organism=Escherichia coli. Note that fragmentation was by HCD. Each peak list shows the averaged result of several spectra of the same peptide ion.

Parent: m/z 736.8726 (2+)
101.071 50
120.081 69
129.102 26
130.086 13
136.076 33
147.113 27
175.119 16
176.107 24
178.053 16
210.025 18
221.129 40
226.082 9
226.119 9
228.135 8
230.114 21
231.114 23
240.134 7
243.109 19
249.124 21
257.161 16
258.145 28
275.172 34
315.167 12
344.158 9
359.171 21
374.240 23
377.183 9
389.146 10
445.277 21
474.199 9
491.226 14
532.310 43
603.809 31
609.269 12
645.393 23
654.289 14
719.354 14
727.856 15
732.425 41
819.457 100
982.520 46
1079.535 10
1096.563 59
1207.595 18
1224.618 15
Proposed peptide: FTQNYSSLSAVQK - 0.99
Formula: C65H101N17O22 | Calculated monoisotopic mass: 1471.7307 Da
Annotation:
immonium Q: 101.071
immonium F: 120.081
y_1-H2O: 129.102
y_1-NH3: 130.086
immonium Y: 136.076
y_1: 147.113
a_2: 221.129
internal VQ: 228.135
internal TQ: 230.114
b_2-H2O: 231.114
internal QN: 243.109
b_2: 249.124
y_2-H2O: 257.161
y_2-NH3: 258.145
y_2: 275.172
internal TQN: 344.158
b_3-H2O: 359.171
y_3: 374.240
b_3: 377.183
y_4: 445.277
b_4-NH3: 474.199
b_4: 491.226
y_5: 532.310
y_11-H2O 2+: 603.809
y_6: 645.393
b_5: 654.289
y_7: 732.425
y_8: 819.457
y_9: 982.520
y_10-NH3: 1079.535
y_10: 1096.563
y_11-NH3: 1207.595
y_11: 1224.618